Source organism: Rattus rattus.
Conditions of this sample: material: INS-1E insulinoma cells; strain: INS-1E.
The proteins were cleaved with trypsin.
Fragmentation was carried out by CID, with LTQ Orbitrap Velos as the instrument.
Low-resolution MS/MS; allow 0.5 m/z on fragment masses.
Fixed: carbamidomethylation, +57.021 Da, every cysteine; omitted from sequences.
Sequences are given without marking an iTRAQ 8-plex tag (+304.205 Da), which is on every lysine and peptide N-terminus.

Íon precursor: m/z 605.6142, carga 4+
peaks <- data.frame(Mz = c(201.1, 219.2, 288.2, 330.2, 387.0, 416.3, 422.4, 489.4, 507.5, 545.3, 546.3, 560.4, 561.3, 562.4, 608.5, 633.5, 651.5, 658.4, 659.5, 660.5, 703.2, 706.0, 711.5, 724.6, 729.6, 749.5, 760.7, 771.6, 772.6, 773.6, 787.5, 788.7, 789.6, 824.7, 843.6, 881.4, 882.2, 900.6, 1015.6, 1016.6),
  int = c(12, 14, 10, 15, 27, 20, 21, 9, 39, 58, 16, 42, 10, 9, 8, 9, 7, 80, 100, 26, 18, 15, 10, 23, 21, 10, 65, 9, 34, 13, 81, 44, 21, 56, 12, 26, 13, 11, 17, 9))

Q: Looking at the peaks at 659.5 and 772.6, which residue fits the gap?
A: gap=113.1; residue=leucine or isoleucine (L/I); residue mass=113.1

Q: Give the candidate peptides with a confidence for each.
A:
1. ALAVLAEKDLELEQLR [secure, 99%]

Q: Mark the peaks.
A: 288.2: y(2) +LR, 416.3: y(3) +Q, 545.3: y(4) +E, 658.4: y(5) +L, 787.5: y(6) +E, 900.6: y(7) +L, 1015.6: y(8) +D, 724.6: y(9)^2 +K, 824.7: y(11)^2 +AE, 489.4: b(2) +AL, 560.4: b(3) +A, 659.5: b(4) +V, 772.6: b(5) +L, 387.0: b(5)^2, 843.6: b(6) +A, 422.4: b(6)^2, 703.2: b(8)^2 +EK, 760.7: b(9)^2 +D, 881.4: b(11)^2 or y(12)^2, 546.3: y(4) 13C, 561.3: b(3) 13C, 660.5: b(4) 13C, 773.6: b(5) 13C, 788.7: y(6) 13C, 1016.6: y(8) 13C